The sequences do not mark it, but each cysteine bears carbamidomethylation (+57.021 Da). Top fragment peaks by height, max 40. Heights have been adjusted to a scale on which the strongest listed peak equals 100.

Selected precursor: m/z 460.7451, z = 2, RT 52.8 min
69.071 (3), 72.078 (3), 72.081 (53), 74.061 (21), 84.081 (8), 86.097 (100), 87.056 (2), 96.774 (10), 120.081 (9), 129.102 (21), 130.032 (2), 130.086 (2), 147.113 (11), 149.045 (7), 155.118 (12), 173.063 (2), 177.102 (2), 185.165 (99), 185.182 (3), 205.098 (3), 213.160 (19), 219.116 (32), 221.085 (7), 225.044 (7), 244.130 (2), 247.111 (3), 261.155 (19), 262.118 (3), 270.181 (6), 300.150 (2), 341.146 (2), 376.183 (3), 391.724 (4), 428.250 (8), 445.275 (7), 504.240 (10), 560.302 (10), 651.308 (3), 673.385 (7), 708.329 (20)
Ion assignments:
y1	147.113
y2	261.155
y3	376.183
y5	504.240
y6	651.308
y7	708.329
b2	213.160
b3	270.181
y1-H2O	129.102
y1-NH3	130.086
y2-NH3	244.130
a2	185.165
internal-GF-CO	177.102
internal-GF	205.098
internal-GFG	262.118
imm. V	72.081
imm. K-NH3	84.081
imm. L/I	86.097
imm. N	87.056
imm. F	120.081
Sequence: VIGFGADNK [99%]
Modified residues: none; Molecular formula: C41H65N11O13; Bonds covered: 6 of 8; Neutral mass: 919.476 Da; Order taken from the database: V1-I2, G5-A6

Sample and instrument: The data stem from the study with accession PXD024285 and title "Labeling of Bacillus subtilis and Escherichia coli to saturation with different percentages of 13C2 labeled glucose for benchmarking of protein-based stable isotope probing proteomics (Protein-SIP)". Species in the dataset: Escherichia coli and Bacillus subtilis subsp. subtilis 6051-HGW. Proteolytic enzyme: trypsin. The mass spectrometer used was Q Exactive Plus, with HCD as the fragmentation method.